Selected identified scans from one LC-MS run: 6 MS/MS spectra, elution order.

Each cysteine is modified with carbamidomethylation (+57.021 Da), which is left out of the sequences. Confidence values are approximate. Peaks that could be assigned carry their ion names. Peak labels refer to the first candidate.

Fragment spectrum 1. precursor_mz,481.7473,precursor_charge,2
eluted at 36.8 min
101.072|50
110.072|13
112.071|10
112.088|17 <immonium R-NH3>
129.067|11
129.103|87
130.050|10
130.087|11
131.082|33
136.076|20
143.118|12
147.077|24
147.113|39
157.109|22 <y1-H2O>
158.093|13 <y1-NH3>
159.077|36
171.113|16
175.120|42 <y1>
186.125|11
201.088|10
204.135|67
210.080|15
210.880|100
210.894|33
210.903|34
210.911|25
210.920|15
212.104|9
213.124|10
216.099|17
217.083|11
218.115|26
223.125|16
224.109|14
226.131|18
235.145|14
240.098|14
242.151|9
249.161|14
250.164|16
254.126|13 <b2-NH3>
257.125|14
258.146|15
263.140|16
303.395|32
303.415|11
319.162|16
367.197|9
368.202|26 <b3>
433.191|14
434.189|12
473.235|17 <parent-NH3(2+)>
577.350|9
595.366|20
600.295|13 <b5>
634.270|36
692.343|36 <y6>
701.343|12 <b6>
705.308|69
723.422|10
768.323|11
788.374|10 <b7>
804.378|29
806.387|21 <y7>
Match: RNPTMTSR
Certainty: probable
Modifications: none
Theoretical neutral mass: 961.4763 Da
Share of listed intensity explained: 17%
Taxon: Drosophila melanogaster

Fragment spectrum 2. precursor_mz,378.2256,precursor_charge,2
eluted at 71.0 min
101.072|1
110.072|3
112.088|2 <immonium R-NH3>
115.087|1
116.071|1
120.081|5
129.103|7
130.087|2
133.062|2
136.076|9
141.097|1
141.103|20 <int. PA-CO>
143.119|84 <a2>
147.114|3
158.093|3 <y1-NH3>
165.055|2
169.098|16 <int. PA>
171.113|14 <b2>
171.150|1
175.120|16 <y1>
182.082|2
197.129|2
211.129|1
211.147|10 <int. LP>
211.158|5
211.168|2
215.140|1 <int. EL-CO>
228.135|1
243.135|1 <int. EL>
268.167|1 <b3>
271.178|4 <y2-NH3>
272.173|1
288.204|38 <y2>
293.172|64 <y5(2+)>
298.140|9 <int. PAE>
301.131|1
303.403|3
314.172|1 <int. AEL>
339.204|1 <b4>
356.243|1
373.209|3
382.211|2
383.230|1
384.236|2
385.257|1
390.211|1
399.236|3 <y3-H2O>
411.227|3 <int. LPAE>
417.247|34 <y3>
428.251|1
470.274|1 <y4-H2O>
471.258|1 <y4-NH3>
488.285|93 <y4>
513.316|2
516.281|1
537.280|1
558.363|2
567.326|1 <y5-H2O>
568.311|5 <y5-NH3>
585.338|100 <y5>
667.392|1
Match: GLPAELR
Certainty: secure
Modifications: none
Theoretical neutral mass: 754.4337 Da
Share of listed intensity explained: 87%
Taxon: Drosophila melanogaster

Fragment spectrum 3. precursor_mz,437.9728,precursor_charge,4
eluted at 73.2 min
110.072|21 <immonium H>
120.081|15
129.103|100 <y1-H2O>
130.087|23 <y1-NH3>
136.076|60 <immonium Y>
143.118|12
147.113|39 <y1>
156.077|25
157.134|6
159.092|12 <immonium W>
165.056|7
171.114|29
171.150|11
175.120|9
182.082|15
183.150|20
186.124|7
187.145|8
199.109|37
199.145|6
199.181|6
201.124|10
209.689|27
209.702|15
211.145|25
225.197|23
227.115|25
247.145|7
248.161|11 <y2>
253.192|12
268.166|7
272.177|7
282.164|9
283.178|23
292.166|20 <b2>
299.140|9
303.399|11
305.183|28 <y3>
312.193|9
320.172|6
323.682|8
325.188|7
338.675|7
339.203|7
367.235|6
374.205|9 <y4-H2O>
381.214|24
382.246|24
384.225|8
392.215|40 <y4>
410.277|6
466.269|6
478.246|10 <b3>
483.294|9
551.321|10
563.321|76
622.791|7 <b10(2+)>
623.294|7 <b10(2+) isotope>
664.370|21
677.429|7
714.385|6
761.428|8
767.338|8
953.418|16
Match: YKWIADHSENLSGTK
Certainty: secure
Modifications: none
Theoretical neutral mass: 1747.8529 Da
Share of listed intensity explained: 35%
Taxon: Drosophila melanogaster

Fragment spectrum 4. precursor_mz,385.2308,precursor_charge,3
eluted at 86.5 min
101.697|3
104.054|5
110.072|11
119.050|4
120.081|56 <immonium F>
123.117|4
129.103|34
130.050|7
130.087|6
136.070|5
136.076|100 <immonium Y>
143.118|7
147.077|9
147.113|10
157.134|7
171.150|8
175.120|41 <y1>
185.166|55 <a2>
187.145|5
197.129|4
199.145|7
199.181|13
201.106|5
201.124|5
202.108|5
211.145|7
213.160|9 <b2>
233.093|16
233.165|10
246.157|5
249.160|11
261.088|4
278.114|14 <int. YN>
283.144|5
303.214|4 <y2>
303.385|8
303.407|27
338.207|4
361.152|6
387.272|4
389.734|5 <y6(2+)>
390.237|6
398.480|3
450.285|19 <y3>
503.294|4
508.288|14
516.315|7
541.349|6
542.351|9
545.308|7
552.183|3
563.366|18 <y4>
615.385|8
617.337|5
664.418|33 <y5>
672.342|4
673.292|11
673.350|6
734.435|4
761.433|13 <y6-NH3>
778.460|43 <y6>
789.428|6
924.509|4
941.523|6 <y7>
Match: VIYNTLFKR
Certainty: secure
Modifications: none
Theoretical neutral mass: 1152.6655 Da
Share of listed intensity explained: 52%

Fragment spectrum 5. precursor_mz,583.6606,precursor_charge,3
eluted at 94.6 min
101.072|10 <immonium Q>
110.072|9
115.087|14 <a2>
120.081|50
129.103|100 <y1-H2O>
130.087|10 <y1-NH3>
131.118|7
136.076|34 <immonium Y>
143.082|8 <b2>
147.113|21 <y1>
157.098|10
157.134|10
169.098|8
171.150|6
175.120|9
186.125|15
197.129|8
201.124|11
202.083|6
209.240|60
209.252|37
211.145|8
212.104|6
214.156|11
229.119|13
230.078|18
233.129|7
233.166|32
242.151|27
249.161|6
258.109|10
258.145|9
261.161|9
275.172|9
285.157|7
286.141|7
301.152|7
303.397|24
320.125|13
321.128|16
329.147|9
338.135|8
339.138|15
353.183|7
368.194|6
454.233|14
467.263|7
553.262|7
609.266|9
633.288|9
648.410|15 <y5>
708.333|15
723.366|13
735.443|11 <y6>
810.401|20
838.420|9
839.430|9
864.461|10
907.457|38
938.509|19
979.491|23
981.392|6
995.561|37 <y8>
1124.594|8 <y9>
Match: AAIQIQEPYSPYLKK
Certainty: probable
Modifications: none
Theoretical neutral mass: 1747.9509 Da
Share of listed intensity explained: 27%
Taxon: Drosophila melanogaster

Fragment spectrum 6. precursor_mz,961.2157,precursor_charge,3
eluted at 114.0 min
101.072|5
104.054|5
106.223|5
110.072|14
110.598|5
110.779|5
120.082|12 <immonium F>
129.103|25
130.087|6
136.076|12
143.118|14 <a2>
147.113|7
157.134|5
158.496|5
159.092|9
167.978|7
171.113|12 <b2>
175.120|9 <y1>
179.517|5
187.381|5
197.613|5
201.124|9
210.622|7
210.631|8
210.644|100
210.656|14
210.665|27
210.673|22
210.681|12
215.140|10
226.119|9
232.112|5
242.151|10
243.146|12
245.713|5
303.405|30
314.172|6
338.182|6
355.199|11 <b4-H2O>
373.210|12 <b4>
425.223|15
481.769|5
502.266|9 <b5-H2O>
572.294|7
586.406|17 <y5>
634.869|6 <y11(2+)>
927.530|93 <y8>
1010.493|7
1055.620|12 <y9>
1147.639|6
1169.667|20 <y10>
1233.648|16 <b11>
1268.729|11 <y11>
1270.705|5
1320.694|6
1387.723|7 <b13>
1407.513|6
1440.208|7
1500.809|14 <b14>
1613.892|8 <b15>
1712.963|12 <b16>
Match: GITTFIVDRETPGLIVNKPEDKLGIR
Certainty: probable
Modifications: none
Theoretical neutral mass: 2880.6073 Da
Share of listed intensity explained: 38%

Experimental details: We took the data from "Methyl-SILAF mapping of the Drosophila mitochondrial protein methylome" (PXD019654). Sample: Drosophila melanogaster. The digest was prepared with trypsin. Fragmented using HCD.